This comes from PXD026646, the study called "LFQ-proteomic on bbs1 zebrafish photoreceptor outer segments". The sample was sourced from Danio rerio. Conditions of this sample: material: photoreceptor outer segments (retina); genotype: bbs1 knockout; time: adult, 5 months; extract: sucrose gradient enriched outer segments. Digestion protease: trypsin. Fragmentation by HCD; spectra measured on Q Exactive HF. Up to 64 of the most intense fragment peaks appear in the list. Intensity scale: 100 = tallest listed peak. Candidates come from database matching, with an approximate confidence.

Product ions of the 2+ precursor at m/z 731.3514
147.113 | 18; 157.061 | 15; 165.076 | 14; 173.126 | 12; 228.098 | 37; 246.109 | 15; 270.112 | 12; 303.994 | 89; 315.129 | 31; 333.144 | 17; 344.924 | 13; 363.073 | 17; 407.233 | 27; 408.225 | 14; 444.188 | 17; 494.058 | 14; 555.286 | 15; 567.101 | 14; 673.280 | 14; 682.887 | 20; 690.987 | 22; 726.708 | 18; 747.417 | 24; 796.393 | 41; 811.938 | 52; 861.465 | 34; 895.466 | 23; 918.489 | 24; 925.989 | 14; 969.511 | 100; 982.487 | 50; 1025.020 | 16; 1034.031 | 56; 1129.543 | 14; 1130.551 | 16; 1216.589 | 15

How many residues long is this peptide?
Residues: 13.

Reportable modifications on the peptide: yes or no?
Yes. Modification entry: oxidation on M10.

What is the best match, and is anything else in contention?
#1 SSASFSVIEM[+15.9949]PYK, 99%

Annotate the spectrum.
147.113 [y1], 407.233 [y3], 796.393 [y6], 895.466 [y7], 982.487 [y8], 1129.543 [y9], 1216.589 [y10], 246.109 [b3], 333.144 [b4], 918.489 [y8-64], 157.061 [b2-18], 228.098 [b3-18], 315.129 [b4-18], 1130.551 [y9 13C]

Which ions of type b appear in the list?
b3 and b4.

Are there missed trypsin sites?
Zero missed sites.